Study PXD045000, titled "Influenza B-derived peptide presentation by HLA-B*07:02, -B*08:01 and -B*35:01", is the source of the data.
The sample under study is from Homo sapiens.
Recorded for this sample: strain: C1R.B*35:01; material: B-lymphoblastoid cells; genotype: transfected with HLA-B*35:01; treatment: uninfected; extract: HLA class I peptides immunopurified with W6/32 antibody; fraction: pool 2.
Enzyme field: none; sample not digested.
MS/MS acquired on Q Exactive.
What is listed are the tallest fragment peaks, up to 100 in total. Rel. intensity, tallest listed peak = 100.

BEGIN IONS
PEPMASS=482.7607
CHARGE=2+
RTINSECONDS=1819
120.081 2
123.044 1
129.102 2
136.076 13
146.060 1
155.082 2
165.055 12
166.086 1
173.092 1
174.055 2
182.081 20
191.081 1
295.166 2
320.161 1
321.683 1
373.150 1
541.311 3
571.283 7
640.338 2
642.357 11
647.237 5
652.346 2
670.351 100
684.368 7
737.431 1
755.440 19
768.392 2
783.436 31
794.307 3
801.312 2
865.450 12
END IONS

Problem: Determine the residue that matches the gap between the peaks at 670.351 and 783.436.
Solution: With a residue mass of 113.084, leucine or isoleucine (L/I) matches the gap of 113.085.

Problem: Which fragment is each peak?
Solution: 136.076 = immonium Y; 182.081 = y1+; 295.166 = y2+; 541.311 = b5+; 571.283 = int. PRTSE; 642.357 = a6+; 652.346 = b6-H2O+; 670.351 = b6+; 684.368 = int. PRTSEI; 755.440 = a7+; 768.392 = y6+; 783.436 = b7+; 865.450 = y7+

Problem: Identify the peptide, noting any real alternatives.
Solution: VPRTSEIY
Confidence: near certain, 99%

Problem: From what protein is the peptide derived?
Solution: ATP-dependent RNA helicase DDX24 (DDX24, Q9GZR7), residues 664 to 671.

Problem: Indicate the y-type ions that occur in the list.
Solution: y1, y2, y6 and y7.

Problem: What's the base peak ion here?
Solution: m/z 670.351: b6+, the first 6 residues (VPRTSE), charge 1+.

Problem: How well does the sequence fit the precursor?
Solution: The computed m/z is 482.7585; the error is therefore +4.5 ppm.